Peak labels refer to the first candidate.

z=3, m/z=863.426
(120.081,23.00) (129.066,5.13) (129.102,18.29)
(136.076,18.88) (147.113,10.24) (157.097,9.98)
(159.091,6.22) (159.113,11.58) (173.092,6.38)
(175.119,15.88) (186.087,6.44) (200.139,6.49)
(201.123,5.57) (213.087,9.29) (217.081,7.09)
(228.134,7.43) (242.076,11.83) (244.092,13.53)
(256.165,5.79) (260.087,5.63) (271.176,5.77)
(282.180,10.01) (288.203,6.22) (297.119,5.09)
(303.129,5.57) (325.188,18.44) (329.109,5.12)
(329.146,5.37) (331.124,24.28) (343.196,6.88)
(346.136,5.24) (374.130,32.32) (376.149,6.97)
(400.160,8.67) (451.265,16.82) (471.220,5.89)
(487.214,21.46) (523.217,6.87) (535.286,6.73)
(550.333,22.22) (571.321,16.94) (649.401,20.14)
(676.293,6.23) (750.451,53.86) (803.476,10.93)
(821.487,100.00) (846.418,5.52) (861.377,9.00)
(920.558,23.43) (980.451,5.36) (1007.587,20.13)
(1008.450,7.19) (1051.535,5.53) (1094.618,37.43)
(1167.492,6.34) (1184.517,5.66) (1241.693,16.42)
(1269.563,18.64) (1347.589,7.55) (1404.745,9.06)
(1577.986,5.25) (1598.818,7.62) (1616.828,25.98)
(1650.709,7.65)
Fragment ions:
120.081  imm. F
136.076  imm. Y
173.092  AT internal
175.119  y1
186.087  GQ internal
200.139  NL-28 internal
201.123  TV internal
213.087  PD internal
228.134  NL internal
242.076  b2-18
244.092  EN internal
260.087  b2
271.176  y2-17
288.203  y2
346.136  a3
374.130  b3
376.149  PDY internal
451.265  y3
487.214  b4
523.217  PDYF internal
550.333  y4
649.401  y5
750.451  y6
803.476  y7-18
821.487  y7
920.558  y8
1007.587  y9
1051.535  y19(2+)
1094.618  y10
1167.492  b11-17
1184.517  b11
1241.693  y11
1347.589  b12
1404.745  y12
1598.818  y14-18
1616.828  y14
1650.709  b15-18
Hits: {"[Carbamyl]-SENLGQGDKPDYFSSVATVVYLR": 0.99}
Molecular formula: C114H174N30O39; Explained intensity: 71%; Protein: Replication protein A 70 kDa DNA-binding subunit (RPA1, P27694); Position in protein: 450-472; Observed mass: 2587.256 Da

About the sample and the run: The sample under study is from Homo sapiens. Recorded for this sample: clinical group: histologically normal; time: adult; material: CD4+ T cells; extract: basic reversed-phase peptide fractionation; method: basic reversed-phase fractionation, LTQ Orbitrap Elite; fraction: 15. The protease here was trypsin. Fragmentation by HCD.